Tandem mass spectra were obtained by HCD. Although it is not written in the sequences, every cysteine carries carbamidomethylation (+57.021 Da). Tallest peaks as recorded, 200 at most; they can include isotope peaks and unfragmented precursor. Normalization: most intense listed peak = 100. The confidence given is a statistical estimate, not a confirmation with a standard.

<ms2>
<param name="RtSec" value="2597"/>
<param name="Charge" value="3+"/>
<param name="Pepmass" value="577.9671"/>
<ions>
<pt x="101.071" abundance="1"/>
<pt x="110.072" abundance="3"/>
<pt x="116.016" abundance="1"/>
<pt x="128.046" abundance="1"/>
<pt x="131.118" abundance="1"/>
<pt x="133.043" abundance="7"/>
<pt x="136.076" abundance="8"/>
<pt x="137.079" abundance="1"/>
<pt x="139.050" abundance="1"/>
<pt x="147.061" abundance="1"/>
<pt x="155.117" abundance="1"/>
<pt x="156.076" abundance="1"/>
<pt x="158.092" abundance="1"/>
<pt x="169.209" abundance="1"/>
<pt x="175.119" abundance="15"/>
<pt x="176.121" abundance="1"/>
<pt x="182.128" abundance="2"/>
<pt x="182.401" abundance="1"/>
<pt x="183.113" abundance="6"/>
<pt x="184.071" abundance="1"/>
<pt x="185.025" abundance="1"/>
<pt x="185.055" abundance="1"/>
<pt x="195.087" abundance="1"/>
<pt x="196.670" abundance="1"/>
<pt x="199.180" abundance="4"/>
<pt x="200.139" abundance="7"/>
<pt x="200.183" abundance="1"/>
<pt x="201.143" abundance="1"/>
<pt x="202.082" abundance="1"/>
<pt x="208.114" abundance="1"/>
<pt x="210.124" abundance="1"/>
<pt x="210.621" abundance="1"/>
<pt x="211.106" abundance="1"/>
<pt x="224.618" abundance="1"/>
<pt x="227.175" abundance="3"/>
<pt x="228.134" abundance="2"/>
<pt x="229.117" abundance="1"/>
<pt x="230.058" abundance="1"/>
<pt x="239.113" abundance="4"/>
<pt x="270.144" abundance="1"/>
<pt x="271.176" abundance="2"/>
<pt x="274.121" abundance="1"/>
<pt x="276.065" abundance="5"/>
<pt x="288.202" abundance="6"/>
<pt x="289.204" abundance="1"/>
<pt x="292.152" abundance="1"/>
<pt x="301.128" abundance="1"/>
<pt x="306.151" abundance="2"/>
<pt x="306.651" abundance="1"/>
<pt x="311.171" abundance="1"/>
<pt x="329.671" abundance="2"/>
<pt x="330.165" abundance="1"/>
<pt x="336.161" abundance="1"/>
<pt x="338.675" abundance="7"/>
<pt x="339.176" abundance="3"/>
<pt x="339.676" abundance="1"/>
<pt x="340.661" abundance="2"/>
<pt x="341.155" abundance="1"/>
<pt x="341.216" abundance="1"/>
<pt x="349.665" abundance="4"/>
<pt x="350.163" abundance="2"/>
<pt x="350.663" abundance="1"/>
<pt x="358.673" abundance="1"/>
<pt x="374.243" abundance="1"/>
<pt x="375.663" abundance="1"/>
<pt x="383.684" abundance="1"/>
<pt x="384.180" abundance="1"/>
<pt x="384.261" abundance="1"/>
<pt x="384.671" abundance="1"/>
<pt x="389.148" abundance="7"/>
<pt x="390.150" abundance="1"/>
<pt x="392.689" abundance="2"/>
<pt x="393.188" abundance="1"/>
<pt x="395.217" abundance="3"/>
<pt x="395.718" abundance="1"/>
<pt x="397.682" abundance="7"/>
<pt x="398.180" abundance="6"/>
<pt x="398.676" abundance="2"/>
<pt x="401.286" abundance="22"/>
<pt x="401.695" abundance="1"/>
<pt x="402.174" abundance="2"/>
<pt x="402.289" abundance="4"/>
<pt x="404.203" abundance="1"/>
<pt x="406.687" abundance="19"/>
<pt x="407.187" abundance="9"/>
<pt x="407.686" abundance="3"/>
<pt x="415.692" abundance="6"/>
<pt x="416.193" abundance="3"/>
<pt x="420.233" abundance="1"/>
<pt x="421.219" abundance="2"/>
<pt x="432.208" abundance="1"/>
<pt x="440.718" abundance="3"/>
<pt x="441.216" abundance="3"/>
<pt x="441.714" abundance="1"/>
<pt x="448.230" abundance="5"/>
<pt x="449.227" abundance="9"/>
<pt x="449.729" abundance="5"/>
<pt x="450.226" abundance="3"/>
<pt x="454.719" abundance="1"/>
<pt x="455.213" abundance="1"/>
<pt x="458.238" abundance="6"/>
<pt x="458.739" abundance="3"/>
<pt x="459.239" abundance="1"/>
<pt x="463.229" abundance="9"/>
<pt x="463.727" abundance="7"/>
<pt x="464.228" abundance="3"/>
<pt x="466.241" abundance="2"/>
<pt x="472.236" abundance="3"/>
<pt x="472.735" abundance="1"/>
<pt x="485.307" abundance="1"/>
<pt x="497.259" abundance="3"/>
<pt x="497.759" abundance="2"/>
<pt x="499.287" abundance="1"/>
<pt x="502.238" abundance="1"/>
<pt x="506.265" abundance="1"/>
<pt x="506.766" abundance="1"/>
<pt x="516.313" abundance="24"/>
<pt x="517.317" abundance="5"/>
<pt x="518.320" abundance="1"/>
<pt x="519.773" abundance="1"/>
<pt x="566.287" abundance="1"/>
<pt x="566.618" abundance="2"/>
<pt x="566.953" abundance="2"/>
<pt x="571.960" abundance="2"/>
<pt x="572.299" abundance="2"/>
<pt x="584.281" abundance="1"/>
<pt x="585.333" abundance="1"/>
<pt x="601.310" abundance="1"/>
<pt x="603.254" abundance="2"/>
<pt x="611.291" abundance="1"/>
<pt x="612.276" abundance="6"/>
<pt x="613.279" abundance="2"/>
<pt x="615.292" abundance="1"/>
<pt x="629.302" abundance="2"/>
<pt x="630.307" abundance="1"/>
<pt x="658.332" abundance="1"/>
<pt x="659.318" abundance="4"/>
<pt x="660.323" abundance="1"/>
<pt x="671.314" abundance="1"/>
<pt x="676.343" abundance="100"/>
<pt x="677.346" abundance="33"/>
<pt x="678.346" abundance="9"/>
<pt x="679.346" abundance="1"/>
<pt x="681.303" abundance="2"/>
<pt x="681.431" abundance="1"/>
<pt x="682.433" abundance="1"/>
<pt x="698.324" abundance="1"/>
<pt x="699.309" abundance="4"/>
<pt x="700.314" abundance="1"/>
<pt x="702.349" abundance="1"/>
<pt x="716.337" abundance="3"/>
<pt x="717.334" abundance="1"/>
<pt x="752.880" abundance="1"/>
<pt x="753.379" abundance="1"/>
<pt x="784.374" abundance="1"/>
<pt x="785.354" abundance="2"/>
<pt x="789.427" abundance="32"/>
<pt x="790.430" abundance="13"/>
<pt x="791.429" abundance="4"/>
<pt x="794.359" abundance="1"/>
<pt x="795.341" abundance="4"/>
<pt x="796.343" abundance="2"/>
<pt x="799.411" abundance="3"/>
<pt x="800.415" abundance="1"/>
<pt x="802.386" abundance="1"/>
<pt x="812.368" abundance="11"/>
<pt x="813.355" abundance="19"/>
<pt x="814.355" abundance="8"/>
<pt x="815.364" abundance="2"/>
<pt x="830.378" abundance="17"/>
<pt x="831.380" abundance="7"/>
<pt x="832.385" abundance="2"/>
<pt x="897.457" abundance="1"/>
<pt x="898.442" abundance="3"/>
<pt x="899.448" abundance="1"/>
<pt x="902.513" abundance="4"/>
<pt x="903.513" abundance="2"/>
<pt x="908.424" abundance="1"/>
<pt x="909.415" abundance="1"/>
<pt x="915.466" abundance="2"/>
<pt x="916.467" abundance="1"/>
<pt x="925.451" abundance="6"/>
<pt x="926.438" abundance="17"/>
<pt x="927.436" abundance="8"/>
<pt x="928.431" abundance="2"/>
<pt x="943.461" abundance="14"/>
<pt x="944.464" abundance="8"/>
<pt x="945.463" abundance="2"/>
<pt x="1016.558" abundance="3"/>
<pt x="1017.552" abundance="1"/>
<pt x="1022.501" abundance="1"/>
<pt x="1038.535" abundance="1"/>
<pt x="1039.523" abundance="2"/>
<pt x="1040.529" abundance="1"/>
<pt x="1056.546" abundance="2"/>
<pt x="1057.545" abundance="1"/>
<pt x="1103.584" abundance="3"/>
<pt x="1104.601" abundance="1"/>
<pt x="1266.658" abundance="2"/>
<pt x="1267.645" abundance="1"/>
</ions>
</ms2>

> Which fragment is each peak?
y1 +R (175.12), y2 +L (288.20), y3 +L (401.29), y4 +D (516.31), y5 +C (676.34), y5 2+ (338.68), y6 +L (789.43), y6 2+ (395.22), y7 +L (902.51), y8 +N (1016.56), y9 +S (1103.58), y10 +Y (1266.66), y12 2+ +TH (752.88), b2 +QV (228.13), b4 +TH (466.24), b5 +Y (629.30), b6 +S (716.34), b6 2+ (358.67), b7 +N (830.38), b7 2+ (415.69), b8 +L (943.46), b8 2+ (472.24), b9 +L (1056.55), y1-NH3 (158.09), y2-NH3 (271.18), y3-NH3 (384.26), y4-NH3 (499.29), y5-H2O (658.33), y5-NH3 (659.32), y5-H2O 2+ (329.67), y5-NH3 2+ (330.17), b2-H2O (210.12), b2-NH3 (211.11), b3-H2O (311.17), b4-H2O (448.23), b4-H2O 2+ (224.62), b5-H2O (611.29), b5-NH3 (612.28), b5-H2O 2+ (306.15), b6-H2O (698.32), b6-NH3 (699.31), b6-H2O 2+ (349.67), b7-H2O (812.37), b7-NH3 (813.36), b7-H2O 2+ (406.69), b8-H2O (925.45), b8-NH3 (926.44), b8-H2O 2+ (463.23), b9-H2O (1038.54), b9-NH3 (1039.52), b9-H2O 2+ (519.77), a1 (101.07), a2 (200.14), a5 (601.31), a7 (802.39), a8 (915.47), p-H2O 3+ (571.96), internal SN-H2O (184.07), internal LL-CO (199.18), internal SN (202.08), internal LL (227.18), internal DL (229.12), internal TH (239.11), internal LC (274.12), internal CD (276.07), internal HY (301.13), internal NLL (341.22), internal LCD (389.15), internal THY (402.17), imm(H) (110.07), imm(C(cam)) (133.04), imm(Y) (136.08), imm(Y) isotope (137.08), y1 isotope (176.12), internal LL-CO isotope (200.18), a2 isotope (201.14), y2 isotope (289.20), b5-H2O 2+ isotope (306.65), y5 2+ isotope (339.18), y5 2+ 2nd isotope (339.68), internal LCD isotope (390.15), y6 2+ isotope (395.72), y3 isotope (402.29), b7-H2O 2+ isotope (407.19), b7-H2O 2+ 2nd isotope (407.69), b7 2+ isotope (416.19), b8-H2O 2+ isotope (463.73), b8-H2O 2+ 2nd isotope (464.23), b8 2+ isotope (472.74), y4 isotope (517.32), y4 2nd isotope (518.32), p-H2O 3+ isotope (572.30), b5-NH3 isotope (613.28), b5 isotope (630.31), y5-NH3 isotope (660.32), y5 isotope (677.35), y5 2nd isotope (678.35), y5 3rd isotope (679.35), b6-NH3 isotope (700.31), y12 2+ isotope (753.38), y6 isotope (790.43), y6 2nd isotope (791.43), b7-NH3 isotope (814.36), b7-NH3 2nd isotope (815.36), b7 isotope (831.38), b7 2nd isotope (832.39), y7 isotope (903.51), a8 isotope (916.47), b8-NH3 isotope (927.44), b8-NH3 2nd isotope (928.43), b8 isotope (944.46), b8 2nd isotope (945.46), y8 isotope (1017.55), b9-NH3 isotope (1040.53), b9 isotope (1057.55)

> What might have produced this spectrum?
QVTHYSNLLCDLLR - 99%

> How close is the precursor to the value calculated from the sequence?
The m/z calculates to 577.9664, so the error is +1.2 ppm.